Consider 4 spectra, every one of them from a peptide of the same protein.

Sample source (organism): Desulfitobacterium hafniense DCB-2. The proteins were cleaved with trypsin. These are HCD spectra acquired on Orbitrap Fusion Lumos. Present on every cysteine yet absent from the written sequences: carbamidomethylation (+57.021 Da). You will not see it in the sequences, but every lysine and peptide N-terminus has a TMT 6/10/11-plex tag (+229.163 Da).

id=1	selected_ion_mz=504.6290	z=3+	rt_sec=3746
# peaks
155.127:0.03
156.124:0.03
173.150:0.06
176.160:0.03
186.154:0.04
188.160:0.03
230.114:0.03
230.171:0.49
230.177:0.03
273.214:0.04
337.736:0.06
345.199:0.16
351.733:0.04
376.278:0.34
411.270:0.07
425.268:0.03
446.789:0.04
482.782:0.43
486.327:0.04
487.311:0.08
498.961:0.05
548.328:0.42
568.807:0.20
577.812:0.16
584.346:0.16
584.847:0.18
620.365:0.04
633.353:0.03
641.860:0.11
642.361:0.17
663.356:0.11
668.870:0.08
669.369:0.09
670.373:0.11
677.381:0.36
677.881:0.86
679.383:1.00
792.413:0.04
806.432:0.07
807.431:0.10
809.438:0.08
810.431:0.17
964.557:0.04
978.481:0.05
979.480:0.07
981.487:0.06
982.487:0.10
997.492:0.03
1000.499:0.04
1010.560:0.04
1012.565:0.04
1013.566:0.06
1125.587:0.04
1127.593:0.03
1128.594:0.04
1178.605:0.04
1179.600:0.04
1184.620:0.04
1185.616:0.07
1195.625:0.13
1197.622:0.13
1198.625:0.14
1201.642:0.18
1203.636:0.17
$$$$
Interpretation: DKFDGDK, very high
Peak identities:
m/z 376.28: y1
m/z 548.33: y3
m/z 663.36: y4
m/z 810.43: y5
m/z 584.35: y6^2+
m/z 345.20: b1
m/z 351.73: b2^2+
m/z 425.27: b3^2+
m/z 964.56: b4
m/z 482.78: b4^2+
m/z 568.81: b6^2+
m/z 792.41: y5-H2O
m/z 620.37: KFD internal
m/z 230.17: whole tag
m/z 584.85: y6^2+ iso1

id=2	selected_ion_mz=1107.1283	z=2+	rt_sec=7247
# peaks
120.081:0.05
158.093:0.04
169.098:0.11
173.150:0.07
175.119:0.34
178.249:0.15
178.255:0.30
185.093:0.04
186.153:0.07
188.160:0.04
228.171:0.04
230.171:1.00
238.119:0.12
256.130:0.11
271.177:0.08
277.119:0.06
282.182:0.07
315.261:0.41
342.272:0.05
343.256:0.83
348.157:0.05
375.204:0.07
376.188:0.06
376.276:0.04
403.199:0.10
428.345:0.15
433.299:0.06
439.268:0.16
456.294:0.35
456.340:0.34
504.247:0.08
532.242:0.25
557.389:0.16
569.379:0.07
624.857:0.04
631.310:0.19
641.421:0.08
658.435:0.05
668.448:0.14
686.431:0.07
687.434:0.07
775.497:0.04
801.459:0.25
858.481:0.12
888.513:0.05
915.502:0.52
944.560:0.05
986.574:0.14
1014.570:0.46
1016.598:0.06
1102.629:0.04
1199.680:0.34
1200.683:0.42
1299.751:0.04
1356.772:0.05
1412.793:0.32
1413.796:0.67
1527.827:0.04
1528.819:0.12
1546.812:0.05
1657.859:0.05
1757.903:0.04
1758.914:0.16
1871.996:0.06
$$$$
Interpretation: LITEDGGVPSAFEVIPALR, very high
Peak identities:
m/z 175.12: y1
m/z 456.29: y4
m/z 569.38: y5
m/z 668.45: y6
m/z 944.56: y8
m/z 1102.63: y10
m/z 1199.68: y11
m/z 1412.79: y14
m/z 1527.83: y15
m/z 1757.90: y17
m/z 343.26: b1
m/z 456.34: b2
m/z 557.39: b3
m/z 686.43: b4
m/z 801.46: b5
m/z 858.48: b6
m/z 915.50: b7
m/z 1014.57: b8
m/z 158.09: y1-NH3
m/z 271.18: y2-NH3
m/z 439.27: y4-NH3
m/z 315.26: a1
m/z 428.35: a2
m/z 658.44: a4
m/z 986.57: a8
m/z 169.10: PA internal
m/z 185.09: PS internal
m/z 238.12: PSA-H2O internal
m/z 256.13: PSA internal
m/z 277.12: FE internal
m/z 282.18: IPA internal
m/z 348.16: AFE internal
m/z 376.19: FEV internal
m/z 403.20: PSAF internal
m/z 532.24: PSAFE internal
m/z 631.31: PSAFEV internal
m/z 120.08: immonium F
m/z 230.17: whole tag
m/z 1200.68: y11 iso1

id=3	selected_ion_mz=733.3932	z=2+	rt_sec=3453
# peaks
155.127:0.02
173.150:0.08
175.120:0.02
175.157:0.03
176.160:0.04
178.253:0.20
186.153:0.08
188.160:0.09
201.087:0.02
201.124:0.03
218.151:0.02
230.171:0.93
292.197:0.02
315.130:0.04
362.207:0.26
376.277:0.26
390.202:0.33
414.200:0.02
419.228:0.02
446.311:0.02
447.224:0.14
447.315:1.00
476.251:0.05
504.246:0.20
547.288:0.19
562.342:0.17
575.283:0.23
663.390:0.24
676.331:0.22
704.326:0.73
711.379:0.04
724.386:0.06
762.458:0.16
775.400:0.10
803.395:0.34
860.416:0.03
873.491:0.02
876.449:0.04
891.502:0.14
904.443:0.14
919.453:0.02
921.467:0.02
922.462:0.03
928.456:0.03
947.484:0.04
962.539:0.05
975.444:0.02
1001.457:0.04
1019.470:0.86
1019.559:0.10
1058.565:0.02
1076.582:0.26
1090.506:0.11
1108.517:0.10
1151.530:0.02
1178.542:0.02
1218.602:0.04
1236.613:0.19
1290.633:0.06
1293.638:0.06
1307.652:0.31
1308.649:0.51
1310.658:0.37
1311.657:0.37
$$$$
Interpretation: CGGAEVTDAK, very high
Peak identities:
m/z 376.28: y1
m/z 447.32: y2
m/z 562.34: y3
m/z 663.39: y4
m/z 762.46: y5
m/z 891.50: y6
m/z 962.54: y7
m/z 1019.56: y8
m/z 1076.58: y9
m/z 390.20: b1
m/z 447.22: b2
m/z 504.25: b3
m/z 575.28: b4
m/z 704.33: b5
m/z 803.40: b6
m/z 904.44: b7
m/z 1019.47: b8
m/z 1090.51: b9
m/z 873.49: y6-H2O
m/z 1058.57: y9-H2O
m/z 1001.46: b8-H2O
m/z 362.21: a1
m/z 419.23: a2
m/z 476.25: a3
m/z 547.29: a4
m/z 676.33: a5
m/z 775.40: a6
m/z 876.45: a7
m/z 724.39: prec-H2O^2+
m/z 201.09: AE internal
m/z 201.12: VT internal
m/z 315.13: GGAE internal
m/z 230.17: whole tag

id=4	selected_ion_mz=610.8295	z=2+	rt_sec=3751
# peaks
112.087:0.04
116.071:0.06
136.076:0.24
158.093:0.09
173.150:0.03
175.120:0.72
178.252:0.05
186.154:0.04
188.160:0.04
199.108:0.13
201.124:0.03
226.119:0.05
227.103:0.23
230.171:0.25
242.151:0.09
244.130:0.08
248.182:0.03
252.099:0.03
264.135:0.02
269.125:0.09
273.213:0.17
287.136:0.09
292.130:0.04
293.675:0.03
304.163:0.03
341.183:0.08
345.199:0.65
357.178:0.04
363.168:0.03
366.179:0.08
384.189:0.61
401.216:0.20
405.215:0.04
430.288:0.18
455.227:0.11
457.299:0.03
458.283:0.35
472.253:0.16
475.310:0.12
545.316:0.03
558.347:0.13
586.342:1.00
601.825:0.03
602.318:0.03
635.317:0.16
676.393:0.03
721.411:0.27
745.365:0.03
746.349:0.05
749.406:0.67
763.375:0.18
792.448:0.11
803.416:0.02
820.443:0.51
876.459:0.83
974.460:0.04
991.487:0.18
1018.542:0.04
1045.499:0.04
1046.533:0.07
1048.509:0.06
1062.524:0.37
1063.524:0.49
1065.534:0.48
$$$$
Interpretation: DIQYAPER, very high
Peak identities:
m/z 175.12: y1
m/z 304.16: y2
m/z 401.22: y3
m/z 472.25: y4
m/z 635.32: y5
m/z 763.38: y6
m/z 876.46: y7
m/z 345.20: b1
m/z 458.28: b2
m/z 586.34: b3
m/z 749.41: b4
m/z 820.44: b5
m/z 1046.53: b7
m/z 158.09: y1-NH3
m/z 287.14: y2-NH3
m/z 384.19: y3-NH3
m/z 455.23: y4-NH3
m/z 745.37: y6-H2O
m/z 746.35: y6-NH3
m/z 803.42: b5-NH3
m/z 430.29: a2
m/z 558.35: a3
m/z 721.41: a4
m/z 792.45: a5
m/z 1018.54: a7
m/z 601.83: prec-H2O^2+
m/z 602.32: prec-NH3^2+
m/z 199.11: PE-CO internal
m/z 227.10: PE internal
m/z 242.15: IQ internal
m/z 264.14: QY-CO internal
m/z 292.13: QY internal
m/z 363.17: QYA internal
m/z 405.22: IQY internal
m/z 112.09: immonium R-NH3
m/z 136.08: immonium Y
m/z 230.17: whole tag

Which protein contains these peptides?
DEAD/DEAH box helicase domain protein (Dhaf_0631, B8FV51).